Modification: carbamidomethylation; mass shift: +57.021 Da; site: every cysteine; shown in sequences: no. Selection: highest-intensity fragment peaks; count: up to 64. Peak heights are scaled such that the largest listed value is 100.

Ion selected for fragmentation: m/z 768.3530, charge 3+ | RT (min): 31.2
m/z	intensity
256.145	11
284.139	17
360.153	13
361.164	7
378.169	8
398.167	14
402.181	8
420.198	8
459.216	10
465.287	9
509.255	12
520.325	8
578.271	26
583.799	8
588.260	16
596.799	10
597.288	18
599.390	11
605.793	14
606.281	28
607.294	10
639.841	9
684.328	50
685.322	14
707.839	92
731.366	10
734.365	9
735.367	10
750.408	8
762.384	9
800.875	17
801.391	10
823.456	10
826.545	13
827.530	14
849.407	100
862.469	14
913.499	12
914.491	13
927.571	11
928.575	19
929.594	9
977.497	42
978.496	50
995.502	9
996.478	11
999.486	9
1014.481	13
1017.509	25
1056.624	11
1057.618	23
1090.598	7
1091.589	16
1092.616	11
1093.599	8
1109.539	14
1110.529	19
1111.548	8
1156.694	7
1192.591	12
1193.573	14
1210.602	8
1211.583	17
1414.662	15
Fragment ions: {"398.167": "int(PAND)", "402.181": "b5-H2O", "509.255": "y9++", "588.260": "b6-H2O", "684.328": "y6", "707.839": "y13++", "800.875": "y14++", "849.407": "y15++", "1017.509": "y9", "1414.662": "y13"}
Ranked matches:
- TGFGGWPWPANDPVHPPEEGR, 90%
Mods: none
Calculated mass: 2302.0556 Da
Explained intensity: 33%
Cleavages seen: 5 of 20
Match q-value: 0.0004
Protein match: Pirin family protein (MXAN_2232, Q1DA70)
Position in protein: 308-328
Order taken from the database: T1-W6, P9-D12, P13-H15, P16-R21

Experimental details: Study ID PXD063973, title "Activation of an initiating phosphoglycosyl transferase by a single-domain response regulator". Derived from Myxococcus xanthus DK 1622. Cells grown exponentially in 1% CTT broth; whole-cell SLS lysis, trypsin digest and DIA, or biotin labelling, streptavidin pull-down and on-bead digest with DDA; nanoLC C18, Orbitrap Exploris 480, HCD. Sample conditions: strain: DK1622 background; material: cells. Enzymatic digestion was performed using trypsin. Recorded with HCD fragmentation (instrument: Orbitrap Exploris 480).